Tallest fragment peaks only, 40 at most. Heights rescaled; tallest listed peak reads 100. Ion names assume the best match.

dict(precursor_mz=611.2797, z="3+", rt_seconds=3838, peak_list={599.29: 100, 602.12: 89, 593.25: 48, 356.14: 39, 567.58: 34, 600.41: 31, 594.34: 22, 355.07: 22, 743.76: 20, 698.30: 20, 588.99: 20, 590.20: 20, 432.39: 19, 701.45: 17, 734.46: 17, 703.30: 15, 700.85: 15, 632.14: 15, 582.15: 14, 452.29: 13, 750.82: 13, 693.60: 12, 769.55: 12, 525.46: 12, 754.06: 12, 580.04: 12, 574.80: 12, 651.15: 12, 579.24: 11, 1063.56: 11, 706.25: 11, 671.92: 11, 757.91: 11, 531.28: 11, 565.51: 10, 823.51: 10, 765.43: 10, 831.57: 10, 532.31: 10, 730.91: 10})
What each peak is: 452.29: y4, 599.29: y5 +F, 698.30: y6 +V, 769.55: y7 +A, 700.85: y12^2, 750.82: y13^2 +V, 432.39: b4, 1063.56: b9, 567.58: b10^2 +A, 734.46: b13^2 +VFS, 600.41: y5 isotope
Likeliest peptide: GQM(+15.99)VPEFEEAVFSM(+15.99)AK - 90%
PTMs: oxidation on M3 and oxidation on M14 | Elemental formula: C80H122N18O27S2 | Bonds covered: 7 of 15 | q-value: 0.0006

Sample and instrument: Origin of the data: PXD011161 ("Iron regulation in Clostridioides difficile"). This sample is of Clostridioides difficile 050-P50-2011 origin. Sample details: material: cells (cytoplasmic proteome); genotype: wild type; treatment: low iron; dose: 0.2 µM iron; time: exponential growth phase; medium: Clostridium difficile minimal medium (CDMM). The proteins had been digested by trypsin. Tandem mass spectra were obtained on LTQ Orbitrap Elite by means of CID fragmentation. Expect fragment mass errors of up to 0.5 m/z.